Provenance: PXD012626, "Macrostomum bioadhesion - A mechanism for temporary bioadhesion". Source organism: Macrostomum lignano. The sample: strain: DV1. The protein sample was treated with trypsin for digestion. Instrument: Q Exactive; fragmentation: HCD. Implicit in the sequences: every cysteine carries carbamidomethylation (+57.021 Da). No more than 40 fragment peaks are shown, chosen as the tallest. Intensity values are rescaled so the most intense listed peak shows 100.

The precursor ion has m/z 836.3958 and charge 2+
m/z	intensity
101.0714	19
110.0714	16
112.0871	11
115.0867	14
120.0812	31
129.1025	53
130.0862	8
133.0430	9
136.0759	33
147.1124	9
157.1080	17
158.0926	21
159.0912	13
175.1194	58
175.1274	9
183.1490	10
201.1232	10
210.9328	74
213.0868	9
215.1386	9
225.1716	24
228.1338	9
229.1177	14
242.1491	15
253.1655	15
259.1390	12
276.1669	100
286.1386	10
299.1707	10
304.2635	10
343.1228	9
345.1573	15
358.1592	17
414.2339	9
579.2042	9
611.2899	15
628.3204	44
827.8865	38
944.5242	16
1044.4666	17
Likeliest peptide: RLWGDNFYNTETR, probability 0.90
Modified residues: none; Molecular formula: C74H106N22O23; Monoisotopic mass: 1670.7801 Da; Matched intensity: 51%; Order not shown by the fragments: R1-D5, N6-E11
Labelled peaks: 276.17 y2, 175.12 y1, 628.32 b5, 827.89 parent-NH3++, 136.08 immonium Y, 120.08 immonium F, 158.09 y1-NH3, 1044.47 y8, 157.11 y1-H2O, 611.29 b5-NH3, 253.17 b2-NH3, 159.09 immonium W, 259.14 y2-NH3, 112.09 immonium R-NH3